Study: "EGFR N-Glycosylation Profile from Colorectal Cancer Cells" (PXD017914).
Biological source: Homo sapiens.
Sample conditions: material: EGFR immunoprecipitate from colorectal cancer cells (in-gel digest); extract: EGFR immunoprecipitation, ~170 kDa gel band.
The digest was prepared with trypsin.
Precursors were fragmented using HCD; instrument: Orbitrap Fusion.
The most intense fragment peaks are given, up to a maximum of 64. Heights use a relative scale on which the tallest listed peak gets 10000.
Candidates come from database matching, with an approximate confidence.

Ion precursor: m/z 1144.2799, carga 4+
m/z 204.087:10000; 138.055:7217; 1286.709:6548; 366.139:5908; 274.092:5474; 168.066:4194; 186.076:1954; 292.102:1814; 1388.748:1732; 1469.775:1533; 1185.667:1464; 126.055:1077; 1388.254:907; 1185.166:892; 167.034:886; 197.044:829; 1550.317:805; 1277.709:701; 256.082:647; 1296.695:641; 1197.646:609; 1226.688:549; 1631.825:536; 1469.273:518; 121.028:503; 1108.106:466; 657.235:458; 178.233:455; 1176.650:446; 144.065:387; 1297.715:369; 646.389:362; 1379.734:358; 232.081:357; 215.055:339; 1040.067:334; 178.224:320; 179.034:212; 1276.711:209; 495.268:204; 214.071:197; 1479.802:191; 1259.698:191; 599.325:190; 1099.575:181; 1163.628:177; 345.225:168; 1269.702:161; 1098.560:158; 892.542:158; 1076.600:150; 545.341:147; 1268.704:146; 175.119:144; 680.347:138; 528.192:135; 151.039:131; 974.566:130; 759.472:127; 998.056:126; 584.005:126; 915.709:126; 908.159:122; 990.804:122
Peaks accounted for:
  175.119 y1+
  345.225 y3+
  545.341 y5+
  646.389 y6+
  759.472 y7+
  495.268 b4+
  680.347 b6+
  1098.560 b10+
  1197.646 b11+
  599.325 b11++
  1296.695 b12+
  998.056 y19-NH3++
  1479.802 b14-NH3+
  1268.704 a12+
  138.055 oxonium HexNAc fragment
  144.065 oxonium HexNAc fragment
  168.066 oxonium HexNAc-2H2O
  186.076 oxonium HexNAc-H2O
  204.087 oxonium HexNAc
  274.092 oxonium NeuAc-H2O
  292.102 oxonium NeuAc
  366.139 oxonium HexHexNAc
  528.192 oxonium Hex2HexNAc
  657.235 oxonium HexHexNAcNeuAc
  1185.166 Y0++
  1286.709 Y1++
  1388.254 Y2++
  1469.273 Y3++
  1185.667 Y0++ 13C
  1269.702 a12+ 13C
  1388.748 Y2++ 13C
  1469.775 Y3++ 13C
Top candidate: TKQHGQFSLAVVSLN[Glycan:HexNAc4Hex5NeuAc2]ITSLGLR (90%)
Mods: an N-glycan of composition HexNAc4Hex5NeuAc2 on N15
Error: -1.0 ppm
Bonds covered: 10 of 21
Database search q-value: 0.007
Protein: Epidermal growth factor receptor (EGFR, P00533)
Measured neutral mass: 4573.090 Da
Order not shown by the fragments: T1-H4, G5-Q6, F7-A10, S13-N15, S18-L19, G20-L21